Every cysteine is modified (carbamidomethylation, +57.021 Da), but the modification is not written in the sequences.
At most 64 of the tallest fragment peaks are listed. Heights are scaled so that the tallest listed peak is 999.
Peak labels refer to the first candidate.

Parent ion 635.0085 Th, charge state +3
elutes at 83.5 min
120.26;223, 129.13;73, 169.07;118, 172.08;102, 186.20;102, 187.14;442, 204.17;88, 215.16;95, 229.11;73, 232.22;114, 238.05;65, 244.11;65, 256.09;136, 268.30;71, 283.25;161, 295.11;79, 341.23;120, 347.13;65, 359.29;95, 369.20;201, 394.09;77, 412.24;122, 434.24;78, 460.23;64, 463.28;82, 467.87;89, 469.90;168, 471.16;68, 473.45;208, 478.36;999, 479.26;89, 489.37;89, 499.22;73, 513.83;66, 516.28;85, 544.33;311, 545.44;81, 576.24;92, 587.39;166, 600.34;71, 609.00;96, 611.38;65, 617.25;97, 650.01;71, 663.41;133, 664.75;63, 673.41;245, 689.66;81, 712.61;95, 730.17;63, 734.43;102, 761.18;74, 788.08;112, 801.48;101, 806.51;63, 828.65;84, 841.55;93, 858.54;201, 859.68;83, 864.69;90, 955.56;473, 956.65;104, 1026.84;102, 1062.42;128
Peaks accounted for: 478.36 -> y9^2, 955.56 -> y9, 187.14 -> a2, 544.33 -> y5, 673.41 -> y6, 120.26 -> immonium F, 473.45 -> y4, 858.54 -> y8, 587.39 -> y11^2, 232.22 -> y2, 956.65 -> y9+i, 801.48 -> y7, 215.16 -> b2, 859.68 -> y8+i, 545.44 -> y5+i, 513.83 -> y10^2
Interpretation: TLPSAIFFAPGQEAQIGR
Match confidence: very strong
Mass error: +2.0 ppm
Explained intensity: 47%
Backbone bonds with an ion: 10 of 17
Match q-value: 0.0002
Measured neutral mass: 1902.004 Da

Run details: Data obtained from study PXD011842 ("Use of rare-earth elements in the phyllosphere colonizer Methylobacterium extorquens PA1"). Taxon: Methylorubrum extorquens PA1. Sample details: strain: PA1; material: bacterial cells. Proteins were subjected to digestion with trypsin. Fragmentation by HCD; spectra measured on Orbitrap Fusion. Fragment m/z values are accurate only to about 0.5.